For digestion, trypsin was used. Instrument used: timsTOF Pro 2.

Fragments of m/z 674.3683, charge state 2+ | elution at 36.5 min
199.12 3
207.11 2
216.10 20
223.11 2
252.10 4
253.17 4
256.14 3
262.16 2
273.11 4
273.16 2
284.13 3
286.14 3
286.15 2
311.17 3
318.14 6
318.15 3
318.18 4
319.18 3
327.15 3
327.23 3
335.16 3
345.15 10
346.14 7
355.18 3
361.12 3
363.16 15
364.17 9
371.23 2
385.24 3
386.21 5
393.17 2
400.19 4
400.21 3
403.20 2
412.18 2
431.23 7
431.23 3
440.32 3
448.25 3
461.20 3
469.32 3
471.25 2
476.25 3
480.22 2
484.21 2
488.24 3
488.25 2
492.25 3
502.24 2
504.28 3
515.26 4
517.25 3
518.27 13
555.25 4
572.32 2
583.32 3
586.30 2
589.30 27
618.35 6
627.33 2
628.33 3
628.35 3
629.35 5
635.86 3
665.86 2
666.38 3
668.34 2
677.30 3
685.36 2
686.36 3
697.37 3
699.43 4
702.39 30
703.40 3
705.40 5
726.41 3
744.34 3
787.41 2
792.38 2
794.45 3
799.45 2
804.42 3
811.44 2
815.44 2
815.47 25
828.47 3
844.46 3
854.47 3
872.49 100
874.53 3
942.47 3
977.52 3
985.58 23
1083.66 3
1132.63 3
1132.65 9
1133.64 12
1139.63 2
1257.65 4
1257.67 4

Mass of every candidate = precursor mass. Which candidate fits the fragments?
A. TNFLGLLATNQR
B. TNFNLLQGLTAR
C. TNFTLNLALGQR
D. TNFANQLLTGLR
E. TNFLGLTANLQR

Answer: A
The counts of b and y ions that match are 10 for A, 4 for B, 5 for C, 4 for D and 8 for E.

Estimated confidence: 99%
Peak labels:
518.27	y(4)
589.30	y(5)
702.39	y(6)
815.47	y(7)
872.49	y(8)
985.58	y(9)
1132.65	y(10)
216.10	b(2)
363.16	b(3)
476.25	b(4)
286.15	y(2)-NH3
400.19	y(3)-NH3
685.36	y(6)-NH3
345.15	b(3)-H2O
346.14	b(3)-NH3
515.26	b(5)-H2O
628.35	b(6)-H2O
448.25	a(4)
665.86	p-NH3++
318.18	internal-FLG